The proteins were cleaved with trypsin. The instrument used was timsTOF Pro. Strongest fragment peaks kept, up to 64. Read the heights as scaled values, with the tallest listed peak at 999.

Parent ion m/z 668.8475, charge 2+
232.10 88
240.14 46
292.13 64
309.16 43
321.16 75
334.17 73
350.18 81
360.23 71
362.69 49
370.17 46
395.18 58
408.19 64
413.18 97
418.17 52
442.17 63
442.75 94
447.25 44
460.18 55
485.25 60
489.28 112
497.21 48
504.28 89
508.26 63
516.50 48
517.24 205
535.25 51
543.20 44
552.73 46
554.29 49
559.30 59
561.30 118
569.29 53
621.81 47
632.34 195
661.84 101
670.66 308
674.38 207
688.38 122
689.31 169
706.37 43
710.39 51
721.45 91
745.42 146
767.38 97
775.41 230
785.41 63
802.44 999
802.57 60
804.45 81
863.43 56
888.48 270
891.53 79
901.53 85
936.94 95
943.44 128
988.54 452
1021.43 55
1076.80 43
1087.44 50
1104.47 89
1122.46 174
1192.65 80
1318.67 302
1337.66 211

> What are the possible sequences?
#1 GSGFSVGLQGSVNK [0.99]

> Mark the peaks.
360.23 [y3], 447.25 [y4], 504.28 [y5], 632.34 [y6], 745.42 [y7], 802.44 [y8], 988.54 [y10], 1192.65 [y12], 535.25 [b6], 785.41 [y8-NH3], 442.75 [y9-NH3(2+)], 559.30 [y11-H2O(2+)], 418.17 [b5-H2O], 517.24 [b6-H2O], 292.13 [int(SGF)]